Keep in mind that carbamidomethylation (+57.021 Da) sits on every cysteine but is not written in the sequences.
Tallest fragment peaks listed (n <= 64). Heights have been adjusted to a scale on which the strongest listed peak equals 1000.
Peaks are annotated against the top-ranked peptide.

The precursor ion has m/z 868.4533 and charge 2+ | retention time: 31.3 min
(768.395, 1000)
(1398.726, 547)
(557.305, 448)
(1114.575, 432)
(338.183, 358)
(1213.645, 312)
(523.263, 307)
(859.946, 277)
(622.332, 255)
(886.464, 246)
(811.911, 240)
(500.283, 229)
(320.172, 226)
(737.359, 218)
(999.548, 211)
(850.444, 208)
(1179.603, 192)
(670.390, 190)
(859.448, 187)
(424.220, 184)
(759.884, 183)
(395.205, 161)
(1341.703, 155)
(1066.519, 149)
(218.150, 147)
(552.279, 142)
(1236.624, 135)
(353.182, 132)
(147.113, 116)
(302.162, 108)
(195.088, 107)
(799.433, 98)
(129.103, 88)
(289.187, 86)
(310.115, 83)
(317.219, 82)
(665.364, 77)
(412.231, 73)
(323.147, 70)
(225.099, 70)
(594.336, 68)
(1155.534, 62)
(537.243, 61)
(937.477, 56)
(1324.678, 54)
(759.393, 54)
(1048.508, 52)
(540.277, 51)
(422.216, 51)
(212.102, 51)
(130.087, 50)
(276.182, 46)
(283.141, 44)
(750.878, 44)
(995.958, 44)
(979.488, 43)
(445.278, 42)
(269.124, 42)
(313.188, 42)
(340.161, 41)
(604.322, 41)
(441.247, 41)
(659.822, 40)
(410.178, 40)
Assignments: 147.11 [y1 +K]; 218.15 [y2 +A]; 289.19 [y3 +A]; 500.28 [y5 +PN]; 557.31 [y6 +G]; 670.39 [y7 +L]; 799.43 [y8 +E]; 886.46 [y9 +S]; 999.55 [y10 +L]; 1114.58 [y11 +D]; 1213.65 [y12 +V]; 1341.70 [y13 +Q]; 1398.73 [y14 +G]; 768.40 [y15 2+ +H]; 811.91 [y16 2+ +S]; 338.18 [b3 +LSH]; 395.21 [b4 +G]; 523.26 [b5 +Q]; 622.33 [b6 +V]; 737.36 [b7 +D]; 850.44 [b8 +L]; 937.48 [b9 +S]; 1066.52 [b10 +E]; 1179.60 [b11 +L]; 1236.62 [b12 +G]; 759.88 [b15 2+ +PNA]; 129.10 [y1-H2O]; 130.09 [y1-NH3]; 540.28 [y6-NH3]; 1324.68 [y13-NH3]; 759.39 [y15-H2O 2+]; 320.17 [b3-H2O]; 604.32 [b6-H2O]; 1048.51 [b10-H2O]; 750.88 [b15-H2O 2+]; 594.34 [a6]; 859.45 [p-H2O 2+]; 859.95 [p-NH3 2+]; 195.09 [internal HG]; 212.10 [internal PN]; 225.10 [internal SH]; 269.12 [internal GPN]; 283.14 [internal PNA]; 323.15 [internal HGQ]; 340.16 [internal GPNA]; 410.18 [internal SHGQ]; 422.22 [internal HGQV]
Shortlist: {"LSHGQVDLSELGPNAAK": 0.99}
Share of listed intensity explained: 87%; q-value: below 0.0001; Source protein: Glutamine--fructose-6-phosphate aminotransferase [isomerizing] (glmS, Q7NA97); Taxon: Photorhabdus laumondii

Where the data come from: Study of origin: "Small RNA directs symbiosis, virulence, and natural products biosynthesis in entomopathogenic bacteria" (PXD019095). The sample was prepared from Photorhabdus laumondii. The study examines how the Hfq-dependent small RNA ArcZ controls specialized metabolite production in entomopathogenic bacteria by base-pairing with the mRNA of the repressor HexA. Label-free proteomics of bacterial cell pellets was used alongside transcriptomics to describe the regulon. The protein sample was treated with trypsin for digestion. Measured on Q Exactive.